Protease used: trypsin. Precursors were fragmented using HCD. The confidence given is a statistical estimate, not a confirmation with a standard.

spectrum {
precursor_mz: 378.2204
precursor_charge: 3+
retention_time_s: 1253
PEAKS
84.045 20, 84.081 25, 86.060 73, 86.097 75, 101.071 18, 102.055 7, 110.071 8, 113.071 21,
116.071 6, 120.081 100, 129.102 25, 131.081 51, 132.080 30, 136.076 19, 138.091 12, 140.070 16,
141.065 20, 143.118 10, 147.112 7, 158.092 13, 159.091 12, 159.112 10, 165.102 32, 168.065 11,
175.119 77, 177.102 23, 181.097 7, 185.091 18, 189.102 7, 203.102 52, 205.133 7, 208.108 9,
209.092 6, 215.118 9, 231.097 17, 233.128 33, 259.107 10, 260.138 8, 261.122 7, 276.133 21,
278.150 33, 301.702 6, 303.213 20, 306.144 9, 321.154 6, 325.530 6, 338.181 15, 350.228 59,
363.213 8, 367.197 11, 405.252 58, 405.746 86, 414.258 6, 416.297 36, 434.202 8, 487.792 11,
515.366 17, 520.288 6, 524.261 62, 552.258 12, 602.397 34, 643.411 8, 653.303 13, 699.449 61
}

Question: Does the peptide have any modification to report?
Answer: Affirmative: carbamidomethylation on the N-terminus.

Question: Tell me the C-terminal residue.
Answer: Arginine, R.

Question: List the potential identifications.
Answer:
- (cam)-TFQPSVLKR (85%)

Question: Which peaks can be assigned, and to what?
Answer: 84.045 (imm. Q-NH3) | 84.081 (imm. K-NH3) | 86.097 (imm. L/I) | 101.071 (imm. Q) | 120.081 (imm. F) | 131.081 (a1) | 158.092 (y1-NH3) | 175.119 (y1) | 185.091 (int. PS) | 276.133 (int. FQ) | 278.150 (a2) | 301.702 (y5^2) | 303.213 (y2) | 306.144 (b2) | 325.530 (y8^3) | 350.228 (y6^2) | 405.252 (y7-H2O^2) | 405.746 (y7-NH3^2) | 414.258 (y7^2) | 416.297 (y3) | 434.202 (b3) | 487.792 (y8^2) | 515.366 (y4) | 602.397 (y5) | 699.449 (y6)